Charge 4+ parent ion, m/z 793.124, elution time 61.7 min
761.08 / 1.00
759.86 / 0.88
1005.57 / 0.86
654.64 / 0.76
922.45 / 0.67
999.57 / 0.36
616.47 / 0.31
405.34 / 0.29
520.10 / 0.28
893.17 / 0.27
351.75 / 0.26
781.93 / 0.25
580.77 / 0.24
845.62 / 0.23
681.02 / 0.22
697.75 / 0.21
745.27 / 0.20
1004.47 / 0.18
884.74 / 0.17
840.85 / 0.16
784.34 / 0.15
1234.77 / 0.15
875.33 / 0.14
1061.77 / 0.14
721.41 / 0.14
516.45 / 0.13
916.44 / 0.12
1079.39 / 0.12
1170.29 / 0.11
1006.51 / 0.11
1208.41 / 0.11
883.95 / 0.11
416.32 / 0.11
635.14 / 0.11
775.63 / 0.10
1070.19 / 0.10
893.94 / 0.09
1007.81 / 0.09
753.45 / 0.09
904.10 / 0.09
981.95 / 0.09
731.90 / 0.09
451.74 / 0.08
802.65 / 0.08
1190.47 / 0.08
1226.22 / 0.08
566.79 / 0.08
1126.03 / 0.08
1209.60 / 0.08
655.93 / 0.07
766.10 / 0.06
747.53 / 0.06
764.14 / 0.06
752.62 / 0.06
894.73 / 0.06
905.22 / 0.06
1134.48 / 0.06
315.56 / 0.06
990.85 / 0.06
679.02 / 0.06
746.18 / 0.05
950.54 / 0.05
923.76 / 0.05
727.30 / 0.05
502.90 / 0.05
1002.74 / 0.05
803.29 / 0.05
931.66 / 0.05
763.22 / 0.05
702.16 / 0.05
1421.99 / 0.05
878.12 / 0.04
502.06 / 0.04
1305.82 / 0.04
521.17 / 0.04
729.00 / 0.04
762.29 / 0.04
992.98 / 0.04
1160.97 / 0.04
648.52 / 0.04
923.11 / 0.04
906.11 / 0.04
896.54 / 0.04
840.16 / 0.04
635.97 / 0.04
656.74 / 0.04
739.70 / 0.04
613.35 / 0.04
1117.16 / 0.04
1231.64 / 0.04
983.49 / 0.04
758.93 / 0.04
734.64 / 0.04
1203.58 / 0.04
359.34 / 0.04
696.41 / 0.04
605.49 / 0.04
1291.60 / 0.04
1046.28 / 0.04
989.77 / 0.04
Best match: [TMT6plex]-K[TMT6plex]DEAEEAEEK[TMT6plex]DEADEEDDTER, probability 0.99
Monoisotopic mass: 3168.4675 Da
Explained intensity: 58%
Bond coverage: 17 of 20
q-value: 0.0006
From protein: Nucleolar protein 1 (PAPYR_1303, A0ABQ8UXL4)
Protein positions: 628-648
Measured neutral mass: 3168.467 Da
Order not fixed by the main ion series: K1-D2, K10-D11, T19-E20
Labelled peaks: 405.34: y3 +TER, 520.10: y4 +D, 635.14: y5 +D, 764.14: y6 +E, 893.17: y7 +E, 1079.39: y9 +AD, 1208.41: y10 +E, 840.85: y12++ +K[TMT6plex]D, 1005.57: y15++ +AEE, 1070.19: y16++ +E, 1134.48: y17++ +E, 1170.29: y18++ +A, 1234.77: y19++ +E, 351.75: b2++ +[TMT6plex]-K[TMT6plex]D, 416.32: b3++ +E, 451.74: b4++ +A, 516.45: b5++ +E, 580.77: b6++ +E, 1231.64: b7 +A, 681.02: b8++ +E, 745.27: b9++ +E, 981.95: b11++ +K[TMT6plex]D, 654.64: b11+++, 697.75: b12+++ +E, 721.41: b13+++ +A, 759.86: b14+++ +D, 922.45: b18+++, 999.57: b20+++ +TE, 875.33: y7-H2O, 616.47: b7++ or b10+++, 521.17: y4 isotope, 635.97: y5 isotope, 1209.60: y10 isotope

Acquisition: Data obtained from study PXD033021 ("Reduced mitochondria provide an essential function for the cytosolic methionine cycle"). The sample under study is from Paratrimastix pyriformis. Conditions of this sample: material: cells; tmt channels: differential centrifugation subcellular fractions (LOPIT). The protease used was trypsin. Spectra were recorded on Orbitrap Fusion using CID fragmentation. Fragment m/z values are accurate only to about 0.5.